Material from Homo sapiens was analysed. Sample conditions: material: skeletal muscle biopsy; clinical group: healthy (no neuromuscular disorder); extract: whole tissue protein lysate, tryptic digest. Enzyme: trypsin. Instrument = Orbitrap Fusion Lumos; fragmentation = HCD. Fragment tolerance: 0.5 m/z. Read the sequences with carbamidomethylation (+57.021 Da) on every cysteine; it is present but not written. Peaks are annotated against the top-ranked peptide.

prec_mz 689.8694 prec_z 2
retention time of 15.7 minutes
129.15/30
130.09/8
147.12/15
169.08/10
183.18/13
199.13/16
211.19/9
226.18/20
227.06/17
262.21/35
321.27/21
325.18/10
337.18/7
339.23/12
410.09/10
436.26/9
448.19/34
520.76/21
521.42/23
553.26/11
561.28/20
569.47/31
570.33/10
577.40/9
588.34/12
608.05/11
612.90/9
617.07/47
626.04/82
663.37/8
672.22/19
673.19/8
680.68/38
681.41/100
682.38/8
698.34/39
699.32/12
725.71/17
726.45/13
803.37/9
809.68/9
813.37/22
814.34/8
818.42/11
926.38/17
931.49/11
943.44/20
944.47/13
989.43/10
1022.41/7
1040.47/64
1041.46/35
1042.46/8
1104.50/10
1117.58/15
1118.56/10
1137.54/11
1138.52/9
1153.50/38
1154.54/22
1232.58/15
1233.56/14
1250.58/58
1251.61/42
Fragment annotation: 147.12 y1, 262.21 y2, 448.19 y4, 561.28 y5, 698.34 y6, 813.37 y7, 926.38 y8, 1040.47 y9, 520.76 y9^2, 1153.50 y10, 577.40 y10^2, 1250.58 y11, 626.04 y11^2, 226.18 b2, 339.23 b3, 818.42 b7, 931.49 b8, 1117.58 b10, 1232.58 b11, 129.15 y1-18, 1022.41 y9-18, 321.27 b3-18, 436.26 b4-17, 663.37 b6-18, 617.07 b11^2 or y11-18^2, 680.68 precursor-18^2, 699.32 y6 iso1, 814.34 y7 iso1, 1041.46 y9 iso1, 1118.56 b10 iso1, 1154.54 y10 iso1, 1251.61 y11 iso1
Shortlist:
1. KPLNIDHLGEDK 99%
Formula: C60H99N17O20; Share of listed intensity explained: 63%; From protein: Troponin T, fast skeletal muscle (TNNT3, P45378); Residues: 195-206; Neutral mass: 1377.724 Da; Order not fixed by the main ion series: G9-E10